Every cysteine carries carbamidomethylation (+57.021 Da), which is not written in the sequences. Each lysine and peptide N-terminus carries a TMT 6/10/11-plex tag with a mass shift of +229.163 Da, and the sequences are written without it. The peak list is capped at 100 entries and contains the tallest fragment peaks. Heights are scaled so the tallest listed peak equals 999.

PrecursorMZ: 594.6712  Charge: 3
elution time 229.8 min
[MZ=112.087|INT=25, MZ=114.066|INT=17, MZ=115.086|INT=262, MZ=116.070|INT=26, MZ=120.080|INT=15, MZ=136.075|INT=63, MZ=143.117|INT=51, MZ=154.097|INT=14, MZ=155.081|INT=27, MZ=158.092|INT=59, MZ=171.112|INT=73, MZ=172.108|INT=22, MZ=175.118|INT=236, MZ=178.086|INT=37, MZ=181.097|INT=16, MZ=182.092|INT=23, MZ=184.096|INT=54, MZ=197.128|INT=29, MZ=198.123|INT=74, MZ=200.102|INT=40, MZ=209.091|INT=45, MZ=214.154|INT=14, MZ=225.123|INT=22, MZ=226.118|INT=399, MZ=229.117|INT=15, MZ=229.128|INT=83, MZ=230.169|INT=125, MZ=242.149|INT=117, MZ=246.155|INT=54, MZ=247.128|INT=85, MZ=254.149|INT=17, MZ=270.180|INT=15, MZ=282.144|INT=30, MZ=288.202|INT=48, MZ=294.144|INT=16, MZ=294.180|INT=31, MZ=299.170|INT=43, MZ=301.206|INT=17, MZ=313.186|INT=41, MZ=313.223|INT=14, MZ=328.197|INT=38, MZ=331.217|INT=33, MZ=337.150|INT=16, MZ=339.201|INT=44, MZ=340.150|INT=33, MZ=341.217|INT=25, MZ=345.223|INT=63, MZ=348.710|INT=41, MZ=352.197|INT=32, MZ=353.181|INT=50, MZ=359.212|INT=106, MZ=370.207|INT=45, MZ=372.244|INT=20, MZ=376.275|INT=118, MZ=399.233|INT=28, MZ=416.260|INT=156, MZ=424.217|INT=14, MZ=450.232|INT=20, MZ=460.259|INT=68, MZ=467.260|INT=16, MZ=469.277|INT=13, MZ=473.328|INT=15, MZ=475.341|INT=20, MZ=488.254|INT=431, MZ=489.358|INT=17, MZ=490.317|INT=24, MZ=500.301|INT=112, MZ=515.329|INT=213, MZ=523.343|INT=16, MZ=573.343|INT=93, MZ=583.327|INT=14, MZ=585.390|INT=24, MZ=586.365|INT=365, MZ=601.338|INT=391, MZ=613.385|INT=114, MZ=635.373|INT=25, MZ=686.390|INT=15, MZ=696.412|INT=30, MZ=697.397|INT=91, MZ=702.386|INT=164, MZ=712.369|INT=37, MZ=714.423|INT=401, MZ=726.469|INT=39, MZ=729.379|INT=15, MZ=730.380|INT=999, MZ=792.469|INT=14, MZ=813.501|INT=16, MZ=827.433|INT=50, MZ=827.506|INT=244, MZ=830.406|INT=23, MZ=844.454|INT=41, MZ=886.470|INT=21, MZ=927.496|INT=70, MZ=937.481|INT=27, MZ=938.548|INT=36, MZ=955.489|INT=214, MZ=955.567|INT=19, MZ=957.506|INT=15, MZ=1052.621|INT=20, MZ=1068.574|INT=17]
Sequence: EELEPQIQAVAVAR 99%
Modifications: only the fixed ones; Chemical formula: C75[13C]4H133N20[15N]O25; Monoisotopic mass: 1780.9886 Da; Matched intensity: 76%; Neutral mass: 1780.992 Da
Assigned peaks: 112.087 is imm(R-NH3), 143.117 is internal AV-CO, 158.092 is y1-NH3, 171.112 is internal AV, 172.108 is internal QA-CO, 175.118 is y1, 198.123 is internal PQ-CO, 200.102 is internal QA, 214.154 is internal QI-CO, 226.118 is internal PQ, 229.128 is y2-NH3, 230.169 is tag ion, 242.149 is internal QI, 246.155 is y2, 270.180 is internal VAV, 299.170 is internal QAV, 313.186 is internal IQA, 328.197 is y3-NH3, 331.217 is a1, 339.201 is internal PQI, 341.217 is internal AVAV, 345.223 is y3, 359.212 is b1, 370.207 is internal QIQ, 399.233 is y4-NH3, 416.260 is y4, 460.259 is a2, 467.260 is internal PQIQ, 488.254 is b2, 515.329 is y5, 573.343 is a3, 583.327 is b3-H2O, 586.365 is y6, 601.338 is b3, 697.397 is y7-NH3, 702.386 is a4, 712.369 is b4-H2O, 714.423 is y7, 730.380 is b4, 827.433 is b5, 827.506 is y8, 927.496 is a6, 937.481 is b6-H2O, 955.489 is b6, 955.567 is y9, 1052.621 is y10, 1068.574 is b7

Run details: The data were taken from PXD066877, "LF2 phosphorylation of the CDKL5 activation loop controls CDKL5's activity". The specimen is from Chlamydomonas reinhardtii. Proteins were digested with trypsin. Frag. method: HCD.